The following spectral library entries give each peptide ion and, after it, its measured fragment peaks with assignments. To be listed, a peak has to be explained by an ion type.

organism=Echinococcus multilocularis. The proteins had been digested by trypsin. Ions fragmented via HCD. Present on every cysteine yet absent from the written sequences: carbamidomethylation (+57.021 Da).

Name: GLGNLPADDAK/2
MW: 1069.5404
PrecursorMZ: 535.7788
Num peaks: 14
84.0815 38 immonium K-NH3
86.0972 100 immonium L/I
129.1025 56 y1-H2O
130.0866 14 y1-NH3
143.1180 52 a2
147.1129 21 y1
171.1130 17 b2
172.0717 10 internal GN
218.1505 12 y2
228.1341 9 b3
325.1503 10 b4-NH3
399.1519 13 internal PADD
616.2949 50 y6
729.3765 6 y7
Match confidence: 0.99

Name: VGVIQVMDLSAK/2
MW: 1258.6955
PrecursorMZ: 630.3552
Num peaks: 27
101.0714 8 immonium Q
104.0533 12 immonium M
129.1024 28 a2
130.0864 12 y1-NH3
147.1127 16 y1
157.0972 35 b2
200.1395 11 y2-H2O
201.1233 7 y2-NH3
218.1499 13 y2
228.1350 8 internal QV
242.1496 42 internal IQ
256.1653 100 b3
270.1818 10 internal GVI
305.1812 35 y3
341.2175 11 internal VIQ
346.1410 10 internal VMD
369.2501 7 b4
418.2659 36 y4
437.2276 12 y8-H2O^2
533.2938 14 y5
664.3320 59 y6
763.4028 69 y7
873.4462 19 y8-H2O
874.4359 47 y8-NH3
891.4604 48 y8
1004.5436 30 y9
1160.6306 9 y11
Match confidence: 0.99

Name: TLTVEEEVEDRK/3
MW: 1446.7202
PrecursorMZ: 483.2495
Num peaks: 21
102.0555 13 immonium E
129.1025 21 y1-H2O
130.0863 8 y1-NH3
147.1127 14 y1
173.1284 54 internal TV-CO
187.1441 100 a2
201.1230 21 internal TV
215.1391 20 b2
229.1184 7 internal VE
303.2147 13 y2
418.2413 9 y3
508.2389 8 y8-H2O^2
517.2426 6 y8^2
547.2841 16 y4
566.7773 6 y9^2
617.3013 6 y10^2
646.3524 12 y5
775.3986 12 y6
904.4419 16 y7
1015.4682 7 y8-H2O
1033.4812 32 y8
Match confidence: 0.99